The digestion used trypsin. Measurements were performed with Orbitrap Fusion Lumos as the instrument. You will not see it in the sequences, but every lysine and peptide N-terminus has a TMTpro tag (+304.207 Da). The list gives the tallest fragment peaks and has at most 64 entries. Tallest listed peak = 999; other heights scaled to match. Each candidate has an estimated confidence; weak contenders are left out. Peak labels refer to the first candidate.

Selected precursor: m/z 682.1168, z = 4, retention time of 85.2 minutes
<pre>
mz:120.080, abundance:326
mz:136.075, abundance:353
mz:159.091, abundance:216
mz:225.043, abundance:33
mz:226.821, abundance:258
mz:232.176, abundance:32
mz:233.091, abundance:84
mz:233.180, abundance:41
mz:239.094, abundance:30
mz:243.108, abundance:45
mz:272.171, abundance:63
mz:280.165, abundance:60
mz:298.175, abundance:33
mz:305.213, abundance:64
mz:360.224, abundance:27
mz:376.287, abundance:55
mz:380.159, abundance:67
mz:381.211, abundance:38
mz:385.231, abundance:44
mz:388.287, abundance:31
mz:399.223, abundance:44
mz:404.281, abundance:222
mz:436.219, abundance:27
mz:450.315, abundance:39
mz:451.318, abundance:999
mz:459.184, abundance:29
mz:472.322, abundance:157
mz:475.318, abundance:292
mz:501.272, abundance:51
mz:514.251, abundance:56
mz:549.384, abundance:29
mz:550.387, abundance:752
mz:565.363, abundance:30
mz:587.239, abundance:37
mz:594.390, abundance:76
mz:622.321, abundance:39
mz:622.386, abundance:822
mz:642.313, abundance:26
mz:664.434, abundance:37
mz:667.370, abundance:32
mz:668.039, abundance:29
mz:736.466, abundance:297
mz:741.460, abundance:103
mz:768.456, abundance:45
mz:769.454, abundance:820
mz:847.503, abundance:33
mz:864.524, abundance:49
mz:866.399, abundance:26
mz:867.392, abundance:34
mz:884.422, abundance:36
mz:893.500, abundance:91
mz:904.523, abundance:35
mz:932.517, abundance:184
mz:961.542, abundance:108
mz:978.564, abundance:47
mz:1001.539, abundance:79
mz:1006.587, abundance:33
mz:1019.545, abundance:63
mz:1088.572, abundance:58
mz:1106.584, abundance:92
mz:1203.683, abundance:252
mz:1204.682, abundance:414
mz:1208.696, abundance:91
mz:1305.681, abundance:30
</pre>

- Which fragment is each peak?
  y1+ 451.318
y2+ 550.387
y3+ 736.466
y4+ 864.524
y5+ 978.564
b1+ 404.281
b2+ 475.318
b3+ 622.386
b4+ 769.454
b5+ 932.517
b6+ 1019.545
b7+ 1106.584
y3-NH3++ 360.224
y4-NH3+ 847.503
y5-NH3+ 961.542
y8-NH3+ 1305.681
b6-H2O+ 1001.539
b7-H2O+ 1088.572
a1+ 376.287
a3+ 594.390
a4+ 741.460
a5+ 904.523
QN internal 243.108
PTV-H2O internal 280.165
PTV internal 298.175
PTVT internal 399.223
TDQN internal 459.184
PTVTD internal 514.251
imm F 120.080
imm Y 136.075
imm W 159.091
cleaved tag 305.213

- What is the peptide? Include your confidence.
  VAFFYSSPTVTDQNQWVK
ID confidence: secure, 99%
Alternative assignments: none
Apparently also in the isolation window: VFINDLLAR/2 at m/z 682.91, with y4+ 472.322, b3+ 664.434, b5+ 893.500, b6+ 1006.587